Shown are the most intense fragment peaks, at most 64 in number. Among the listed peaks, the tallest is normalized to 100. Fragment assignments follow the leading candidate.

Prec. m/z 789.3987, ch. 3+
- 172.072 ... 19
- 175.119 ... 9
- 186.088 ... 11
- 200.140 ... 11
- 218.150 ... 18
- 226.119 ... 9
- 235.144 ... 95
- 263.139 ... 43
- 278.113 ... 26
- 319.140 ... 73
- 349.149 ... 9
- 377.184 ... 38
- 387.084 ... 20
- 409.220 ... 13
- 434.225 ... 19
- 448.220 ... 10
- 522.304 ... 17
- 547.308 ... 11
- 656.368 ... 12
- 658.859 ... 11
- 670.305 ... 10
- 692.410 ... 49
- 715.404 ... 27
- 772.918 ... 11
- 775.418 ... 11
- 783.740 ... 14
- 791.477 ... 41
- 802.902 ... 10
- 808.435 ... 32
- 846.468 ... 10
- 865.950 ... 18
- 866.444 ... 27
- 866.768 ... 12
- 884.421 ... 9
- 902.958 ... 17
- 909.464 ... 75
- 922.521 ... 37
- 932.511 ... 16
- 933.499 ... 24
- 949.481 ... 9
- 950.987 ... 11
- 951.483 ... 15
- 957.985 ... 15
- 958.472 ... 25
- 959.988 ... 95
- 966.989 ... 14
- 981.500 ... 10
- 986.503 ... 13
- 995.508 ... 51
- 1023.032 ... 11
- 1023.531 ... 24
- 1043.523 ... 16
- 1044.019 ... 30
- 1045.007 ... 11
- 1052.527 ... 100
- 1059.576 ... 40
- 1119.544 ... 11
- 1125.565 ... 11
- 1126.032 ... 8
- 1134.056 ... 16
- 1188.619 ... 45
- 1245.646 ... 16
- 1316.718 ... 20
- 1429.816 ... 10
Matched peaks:
175.119,y1 +R
409.220,y3 +FS
522.304,y4 +I
692.410,y6 +GI
791.477,y7 +V
922.521,y8 +M
1059.576,y9 +H
1188.619,y10 +E
1316.718,y11 +K
658.859,y11++
715.404,y12++ +L
772.918,y13++ +D
808.435,y14++ +A
865.950,y15++ +D
909.464,y16++ +S
959.988,y17++ +T
995.508,y18++ +A
1052.527,y19++ +N
1134.056,y20++ +Y
263.139,b2 +VY
377.184,b3 +N
448.220,b4 +A
950.987,y17-H2O++
951.483,y17-NH3++
986.503,y18-H2O++
1043.523,y19-H2O++
1044.019,b19-H2O++
235.144,a2
186.088,internal NA
278.113,internal YN
349.149,internal YNA
866.444,y15++ isotope
Assignment: VYNATSDADLKEHMVGIIFSR
Confidence: 0.99
PTMs: none; Error: +0.3 ppm; Intensity explained: 68%; Bonds covered: 18 of 20; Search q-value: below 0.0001; Taxon: Mus musculus; Residues the ladder does not order: G16-I17, F19-S20

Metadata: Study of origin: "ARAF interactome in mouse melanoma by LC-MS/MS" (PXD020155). Sample from Mus musculus. Experimental condition: strain: NRAS-mutated mouse melanoma cells; material: cultured melanoma cells; medium: HAM F-12 with 10% fetal bovine serum; extract: anti-ARAF immunoprecipitation, on-bead tryptic digest. The enzyme used for digestion was trypsin. Data were collected with HCD fragmentation on Q Exactive HF-X.